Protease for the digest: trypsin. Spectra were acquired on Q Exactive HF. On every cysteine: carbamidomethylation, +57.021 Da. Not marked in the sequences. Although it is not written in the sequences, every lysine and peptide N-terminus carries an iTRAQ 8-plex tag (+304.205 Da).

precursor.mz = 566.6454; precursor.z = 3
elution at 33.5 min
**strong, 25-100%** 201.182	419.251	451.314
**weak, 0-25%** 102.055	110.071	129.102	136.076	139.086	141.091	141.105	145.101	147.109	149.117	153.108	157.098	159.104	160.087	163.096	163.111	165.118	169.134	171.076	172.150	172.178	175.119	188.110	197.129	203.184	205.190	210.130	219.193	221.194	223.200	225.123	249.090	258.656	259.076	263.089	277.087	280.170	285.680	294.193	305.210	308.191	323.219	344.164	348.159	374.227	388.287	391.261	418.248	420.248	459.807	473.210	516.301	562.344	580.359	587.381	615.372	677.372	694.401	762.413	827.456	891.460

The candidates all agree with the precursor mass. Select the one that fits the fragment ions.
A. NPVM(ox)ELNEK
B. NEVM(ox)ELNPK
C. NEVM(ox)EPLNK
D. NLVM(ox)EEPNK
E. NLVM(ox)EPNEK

A
Match counts for b and y ions: 8 for A, 2 for B, 2 for C, 2 for D and 4 for E.

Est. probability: 99%
Fragment ions:
* 102.055 = imm E
* 305.210 = cleaved tag
* 344.164 = int PVM(ox)
* 391.261 = a1
* 419.251 = b1
* 451.314 = y1
* 516.301 = b2
* 562.344 = y2-H2O
* 580.359 = y2
* 587.381 = a3
* 615.372 = b3
* 677.372 = y3-NH3
* 694.401 = y3
* 762.413 = b4
* 827.456 = b5-CH4SO
* 891.460 = b5